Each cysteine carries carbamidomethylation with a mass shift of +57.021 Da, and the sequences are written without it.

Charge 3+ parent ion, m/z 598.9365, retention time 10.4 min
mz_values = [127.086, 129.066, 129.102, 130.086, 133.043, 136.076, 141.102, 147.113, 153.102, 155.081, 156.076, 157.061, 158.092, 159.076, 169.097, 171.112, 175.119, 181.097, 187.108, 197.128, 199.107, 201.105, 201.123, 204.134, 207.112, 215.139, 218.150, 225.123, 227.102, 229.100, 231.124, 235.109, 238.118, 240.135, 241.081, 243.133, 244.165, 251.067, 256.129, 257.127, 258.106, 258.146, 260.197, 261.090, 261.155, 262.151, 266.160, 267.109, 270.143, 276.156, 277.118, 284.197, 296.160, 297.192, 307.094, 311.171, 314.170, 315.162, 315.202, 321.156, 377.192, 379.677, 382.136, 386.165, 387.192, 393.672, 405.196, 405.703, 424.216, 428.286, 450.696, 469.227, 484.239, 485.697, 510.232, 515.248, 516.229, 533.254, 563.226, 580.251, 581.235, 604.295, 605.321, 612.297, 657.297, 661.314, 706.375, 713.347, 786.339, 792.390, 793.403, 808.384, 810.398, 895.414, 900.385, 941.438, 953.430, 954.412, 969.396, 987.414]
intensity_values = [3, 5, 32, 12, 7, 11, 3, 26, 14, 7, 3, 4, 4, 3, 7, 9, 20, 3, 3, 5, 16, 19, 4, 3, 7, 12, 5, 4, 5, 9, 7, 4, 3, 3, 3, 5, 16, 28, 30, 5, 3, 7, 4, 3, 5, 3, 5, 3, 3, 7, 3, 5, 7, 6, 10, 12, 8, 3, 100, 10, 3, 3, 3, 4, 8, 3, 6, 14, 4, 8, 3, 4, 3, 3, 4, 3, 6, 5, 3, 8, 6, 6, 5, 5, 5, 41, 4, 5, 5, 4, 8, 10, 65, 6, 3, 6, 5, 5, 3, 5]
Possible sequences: unidentified
Precursor neutral mass: 1793.788 Da

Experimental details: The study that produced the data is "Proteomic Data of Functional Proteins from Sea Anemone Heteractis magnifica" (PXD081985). Tissue lysed in urea buffer with protease inhibitors, 10 kDa ultrafiltration, TCEP reduction, iodoacetamide alkylation, acetone precipitation, trypsin digestion, C18 desalting; Easy-nanoLC 1200 with Q Exactive Plus, positive mode, HCD data-dependent acquisition. Experimental condition: organism: Heteractis magnifica; material: tentacle tissue. Protease: trypsin. Fragmentation by HCD.